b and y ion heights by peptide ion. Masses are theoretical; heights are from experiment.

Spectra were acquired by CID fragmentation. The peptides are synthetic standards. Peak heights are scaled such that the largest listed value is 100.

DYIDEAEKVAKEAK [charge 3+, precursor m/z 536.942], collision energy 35
  218.150 4 = y2
  279.098 7 = b2
  387.248 1 = y7^2
  392.182 1 = b3
  487.287 2 = y9^2
  546.325 1 = y5
  551.809 6 = y10^2
  609.322 23 = y11^2
  665.864 100 = y12^2
  696.338 9 = b12^2

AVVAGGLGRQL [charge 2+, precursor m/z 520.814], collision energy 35
  171.113 15 = b2
  260.160 12 = y2
  270.181 32 = b3
  341.218 29 = b4
  386.227 5 = y8^2
  391.238 6 = b9^2
  398.240 23 = b5
  416.262 17 = y3
  435.761 73 = y9^2
  455.261 100 = b6
  473.283 86 = y4
  485.296 7 = y10^2
  568.345 61 = b7
  586.367 18 = y5
  625.367 13 = b8
  643.389 40 = y6
  700.410 94 = y7
  771.447 67 = y8
  781.468 47 = b9
  870.516 23 = y9
  909.526 19 = b10

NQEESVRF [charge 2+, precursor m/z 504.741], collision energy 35
  166.086 7 = y1
  243.109 42 = b2
  322.187 30 = y2
  372.151 18 = b3
  421.256 10 = y3
  422.201 69 = b7^2
  447.719 9 = y7^2
  508.288 2 = y4
  588.226 3 = b5
  637.330 42 = y5
  687.294 3 = b6
  766.373 100 = y6
  843.396 7 = b7

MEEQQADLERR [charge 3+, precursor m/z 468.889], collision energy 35
  166.114 2 = y2^2
  175.119 2 = y1
  261.090 16 = b2
  287.177 5 = y4^2
  331.220 2 = y2
  344.690 1 = y5^2
  380.209 4 = y6^2
  390.133 4 = b3
  444.238 9 = y7^2
  460.263 18 = y3
  508.268 26 = y8^2
  572.789 100 = y9^2
  573.347 63 = y4
  637.310 69 = y10^2